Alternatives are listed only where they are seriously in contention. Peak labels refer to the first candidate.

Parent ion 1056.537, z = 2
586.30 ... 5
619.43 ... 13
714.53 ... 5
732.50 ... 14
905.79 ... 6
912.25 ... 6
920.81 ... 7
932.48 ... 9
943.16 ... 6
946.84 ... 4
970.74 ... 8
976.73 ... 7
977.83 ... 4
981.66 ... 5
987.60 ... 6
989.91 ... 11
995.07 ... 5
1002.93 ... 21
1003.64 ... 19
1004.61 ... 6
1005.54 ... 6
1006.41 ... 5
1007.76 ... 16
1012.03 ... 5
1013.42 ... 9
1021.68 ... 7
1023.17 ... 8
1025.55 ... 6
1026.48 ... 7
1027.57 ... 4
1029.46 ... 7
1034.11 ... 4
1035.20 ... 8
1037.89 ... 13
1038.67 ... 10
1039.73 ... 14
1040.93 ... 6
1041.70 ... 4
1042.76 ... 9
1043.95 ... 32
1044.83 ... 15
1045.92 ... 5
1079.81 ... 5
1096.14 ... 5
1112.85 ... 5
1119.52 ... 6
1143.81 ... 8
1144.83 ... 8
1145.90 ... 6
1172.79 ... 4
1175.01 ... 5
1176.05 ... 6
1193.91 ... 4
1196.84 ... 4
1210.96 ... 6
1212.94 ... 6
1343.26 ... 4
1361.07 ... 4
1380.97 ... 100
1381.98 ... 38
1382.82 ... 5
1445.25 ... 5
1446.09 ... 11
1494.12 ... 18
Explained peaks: 920.81 = y8, 1212.94 = y10 +EY, 1380.97 = y12 +PA, 1494.12 = y13 +I, 619.43 = b6, 732.50 = b7 +I, 714.53 = b7-H2O, 1446.09 = b14-H2O, 1381.98 = y12 M+1
Candidate peptides:
  FADDAVIPAEYGTLQNLFK (90%)
Modified residues: none
Elemental formula: C98H146N22O30
Calculated mass: 2111.0575 Da
Share of listed intensity explained: 33%
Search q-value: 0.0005
Residues the ladder does not order: F1-V6, P8-A9, E10-Y11, G12-K19

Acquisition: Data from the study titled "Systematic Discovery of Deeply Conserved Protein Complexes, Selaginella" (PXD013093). Sample: Selaginella moellendorffii. Enzyme used for proteolysis: trypsin. The data come from Orbitrap Fusion Lumos. The fragment scans are low resolution (about ±0.5 m/z).